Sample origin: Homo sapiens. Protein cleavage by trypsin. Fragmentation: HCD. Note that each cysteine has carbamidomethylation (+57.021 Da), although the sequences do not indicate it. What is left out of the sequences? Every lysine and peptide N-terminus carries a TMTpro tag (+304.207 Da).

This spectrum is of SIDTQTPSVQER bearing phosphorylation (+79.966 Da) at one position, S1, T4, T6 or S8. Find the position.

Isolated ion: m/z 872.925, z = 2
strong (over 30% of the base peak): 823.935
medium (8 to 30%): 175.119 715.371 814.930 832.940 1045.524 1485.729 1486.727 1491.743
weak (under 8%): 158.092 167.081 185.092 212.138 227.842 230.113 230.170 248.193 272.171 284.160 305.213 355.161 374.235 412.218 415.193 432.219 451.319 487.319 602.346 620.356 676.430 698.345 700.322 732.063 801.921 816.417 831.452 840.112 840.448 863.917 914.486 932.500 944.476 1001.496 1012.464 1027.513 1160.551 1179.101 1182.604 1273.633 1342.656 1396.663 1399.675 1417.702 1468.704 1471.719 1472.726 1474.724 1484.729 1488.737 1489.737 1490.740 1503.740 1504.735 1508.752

The modification is on S1: S[Phospho]IDTQTPSVQER. S1 fits y(9) at 1045.524, y(10) at 1160.551 and y(11) at 1273.633; the alternative, T4, fails to. ion(s): y(9) at 1045.524, y(10) at 1160.551 and y(11) at 1273.633 | fits: S1 | does not fit: T6. The evidence from y(6) at 715.371, y(9) at 1045.524 and y(10) at 1160.551 fits S1 and not S8.

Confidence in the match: very strong
Peak annotations:
158.092: y(1)-NH3
167.081: internal-PS-H2O
175.119: y(1)
185.092: internal-PS
230.113: internal-TQ
284.160: internal-PSV
305.213: intact tag
412.218: internal-PSVQ
415.193: y(3)-NH3
432.219: y(3)
487.319: b(2)-H3PO4
602.346: b(3)-H3PO4
698.345: y(6)-NH3
700.322: b(3)
715.371: y(6)
816.417: y(7)
823.935: precursor-H3PO4(2+)
831.452: b(5)-H3PO4
863.917: precursor-H2O(2+)
932.500: b(6)-H3PO4
944.476: y(8)
1012.464: b(6)-H2O
1027.513: y(9)-H2O
1045.524: y(9)
1160.551: y(10)
1273.633: y(11)